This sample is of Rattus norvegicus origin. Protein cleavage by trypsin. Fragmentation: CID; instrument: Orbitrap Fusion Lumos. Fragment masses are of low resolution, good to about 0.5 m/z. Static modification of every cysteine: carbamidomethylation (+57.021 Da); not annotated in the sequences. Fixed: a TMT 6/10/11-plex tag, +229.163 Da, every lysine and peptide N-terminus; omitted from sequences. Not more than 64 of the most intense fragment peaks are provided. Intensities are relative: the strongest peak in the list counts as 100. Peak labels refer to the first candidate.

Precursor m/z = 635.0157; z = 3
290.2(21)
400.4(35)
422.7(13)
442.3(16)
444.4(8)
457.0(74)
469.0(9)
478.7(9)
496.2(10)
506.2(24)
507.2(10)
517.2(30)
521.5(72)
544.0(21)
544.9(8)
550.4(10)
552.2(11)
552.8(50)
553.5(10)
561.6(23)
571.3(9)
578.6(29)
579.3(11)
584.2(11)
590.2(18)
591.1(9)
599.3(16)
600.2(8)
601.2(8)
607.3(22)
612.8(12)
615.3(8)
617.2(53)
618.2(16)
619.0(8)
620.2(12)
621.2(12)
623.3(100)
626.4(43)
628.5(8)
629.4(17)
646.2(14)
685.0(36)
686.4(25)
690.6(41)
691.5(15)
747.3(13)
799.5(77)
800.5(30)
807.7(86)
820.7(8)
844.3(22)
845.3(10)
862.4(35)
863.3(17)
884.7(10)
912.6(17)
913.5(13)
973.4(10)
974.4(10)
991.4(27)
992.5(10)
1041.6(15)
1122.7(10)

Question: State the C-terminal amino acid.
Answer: Arginine (R)

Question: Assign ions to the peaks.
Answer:
- y2, 290.2
- y4, 517.2
- y5, 646.2
- y6, 747.3
- y7, 862.4
- y8, 991.4
- y8(2+), 496.2
- y9(2+), 552.8
- b2, 442.3
- b4, 686.4
- b5, 799.5
- b5(2+), 400.4
- b6, 912.6
- b6(2+), 457.0
- b7, 1041.6
- b7(2+), 521.5
- b8(2+), 579.3
- b12(2+), 807.7
- b10-H2O(2+), 685.0
- b5+i, 800.5
- y7+i, 863.3
- y8+i, 992.5

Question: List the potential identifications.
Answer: LVPFLLEDTENLDR
Confidence in the match: confident
Could also be: none

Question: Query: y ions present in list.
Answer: y2, y4, y5, y6, y7, y8 and y9.

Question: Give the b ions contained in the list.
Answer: b2, b4, b5, b6, b7, b8 and b12.

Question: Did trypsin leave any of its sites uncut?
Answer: Missed cleavages: none.

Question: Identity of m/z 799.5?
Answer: The annotation at m/z 799.5 is b5, which stands for the first 5 residues (LVPFL), charge 1+.